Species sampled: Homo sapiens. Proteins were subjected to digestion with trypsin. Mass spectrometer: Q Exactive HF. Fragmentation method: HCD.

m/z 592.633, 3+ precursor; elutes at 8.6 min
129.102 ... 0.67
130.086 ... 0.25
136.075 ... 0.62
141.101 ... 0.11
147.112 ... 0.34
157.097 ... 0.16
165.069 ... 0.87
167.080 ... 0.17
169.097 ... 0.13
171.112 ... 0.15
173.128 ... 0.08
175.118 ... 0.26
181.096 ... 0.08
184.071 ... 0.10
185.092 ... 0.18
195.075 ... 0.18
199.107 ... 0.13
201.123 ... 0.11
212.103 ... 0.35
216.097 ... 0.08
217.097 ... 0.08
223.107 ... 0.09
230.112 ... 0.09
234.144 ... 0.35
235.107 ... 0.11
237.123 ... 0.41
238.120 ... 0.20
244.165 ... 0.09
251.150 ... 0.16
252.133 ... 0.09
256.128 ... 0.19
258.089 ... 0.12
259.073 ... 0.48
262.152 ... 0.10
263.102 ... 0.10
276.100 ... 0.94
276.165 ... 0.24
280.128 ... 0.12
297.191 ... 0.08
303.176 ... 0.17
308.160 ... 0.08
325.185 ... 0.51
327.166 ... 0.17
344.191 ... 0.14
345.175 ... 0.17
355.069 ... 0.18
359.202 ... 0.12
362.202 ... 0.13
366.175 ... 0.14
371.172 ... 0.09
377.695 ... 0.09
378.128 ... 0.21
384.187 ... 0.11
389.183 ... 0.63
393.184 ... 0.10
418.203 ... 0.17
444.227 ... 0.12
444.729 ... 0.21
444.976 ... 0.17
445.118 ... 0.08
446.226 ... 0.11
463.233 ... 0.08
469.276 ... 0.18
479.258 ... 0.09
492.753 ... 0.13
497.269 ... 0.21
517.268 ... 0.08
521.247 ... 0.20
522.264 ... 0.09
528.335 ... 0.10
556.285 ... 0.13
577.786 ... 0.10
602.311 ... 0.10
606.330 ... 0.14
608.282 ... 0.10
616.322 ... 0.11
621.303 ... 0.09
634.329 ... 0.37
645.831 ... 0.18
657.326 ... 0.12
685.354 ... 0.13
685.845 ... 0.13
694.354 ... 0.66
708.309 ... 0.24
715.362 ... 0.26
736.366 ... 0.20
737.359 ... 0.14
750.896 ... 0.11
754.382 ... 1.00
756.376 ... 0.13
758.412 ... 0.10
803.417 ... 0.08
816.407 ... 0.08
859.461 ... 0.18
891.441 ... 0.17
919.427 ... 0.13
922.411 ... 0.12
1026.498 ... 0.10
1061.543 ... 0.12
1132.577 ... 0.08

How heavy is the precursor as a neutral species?
Take the m/z, subtract 1.00728, multiply what remains by 3, and you get 1774.877 Da.

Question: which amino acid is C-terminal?
K = lysine.

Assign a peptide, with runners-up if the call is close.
{"M[+15.9949]QLPSAAGLHPTGHQSK": 0.99}

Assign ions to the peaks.
ion	m/z
y7+	754.382
b2+	276.100
y1-H2O+	129.102
y14++	694.354
b3+	389.183
b3-CH4SO+	325.185
b2-NH3+	259.073
b2-CH4SO+	212.103
y2+	234.144
y1+	147.112
y1-NH3+	130.086
PSAAGL internal	497.269
y7-H2O+	736.366
PTGHQ internal	521.247
PSA internal	256.128
y13++	645.831
y3-NH3+	345.175
PSAA internal	327.166
y8+	891.441
y3-H2O+	344.191
y7-NH3+	737.359
y3+	362.202
y14-H2O++	685.354
y5+	556.285
y14-NH3++	685.845
y6+	657.326
y10+	1061.543
b2-H2O+	258.089
y15++	750.896
y8++	446.226
PSAAG internal	384.187
y12++	602.311
HPTG internal	393.184
b3-H2O+	371.172
SAA internal	230.112
y7++	377.695
y11+	1132.577